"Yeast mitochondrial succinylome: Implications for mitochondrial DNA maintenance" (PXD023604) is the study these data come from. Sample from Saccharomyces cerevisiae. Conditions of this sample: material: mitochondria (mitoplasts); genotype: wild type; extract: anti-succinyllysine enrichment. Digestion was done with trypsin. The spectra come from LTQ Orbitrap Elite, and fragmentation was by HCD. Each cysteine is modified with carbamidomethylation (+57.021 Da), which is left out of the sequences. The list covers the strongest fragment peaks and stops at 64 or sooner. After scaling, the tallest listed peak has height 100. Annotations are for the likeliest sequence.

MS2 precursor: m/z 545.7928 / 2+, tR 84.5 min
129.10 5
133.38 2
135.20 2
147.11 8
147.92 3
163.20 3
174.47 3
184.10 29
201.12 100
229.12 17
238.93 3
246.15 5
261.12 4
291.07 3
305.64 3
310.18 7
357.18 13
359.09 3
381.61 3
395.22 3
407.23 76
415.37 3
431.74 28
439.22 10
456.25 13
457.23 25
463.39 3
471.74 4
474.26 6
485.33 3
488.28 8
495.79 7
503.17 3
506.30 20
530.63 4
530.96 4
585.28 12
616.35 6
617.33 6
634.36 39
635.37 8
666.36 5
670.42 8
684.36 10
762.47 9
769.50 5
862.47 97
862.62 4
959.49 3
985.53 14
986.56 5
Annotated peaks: a2 at 201.12, y6 at 862.47, y3 at 407.23, y5 at 634.36, y6^2+ at 431.74, b3 at 457.23, y4 at 506.30, b2 at 229.12, int K(succ)Q at 357.18, int K(succ)QV at 456.25, b4 at 585.28, b3-18 at 439.22, b5 at 684.36, y1 at 147.11, y7^2+ at 488.28, y2 at 310.18, y5-17 at 617.33, y1-18 at 129.10, b5-18 at 666.36, int PY at 261.12
What it could be:
* DIK(succ)QVPYK: very strong
Modified residues: succinylation on K3; Monoisotopic mass: 1089.5706 Da; Precursor error: +0.4 ppm; Backbone bonds with an ion: 7 of 7; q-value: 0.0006; Precursor neutral mass: 1089.571 Da; Stretches of unproven order: none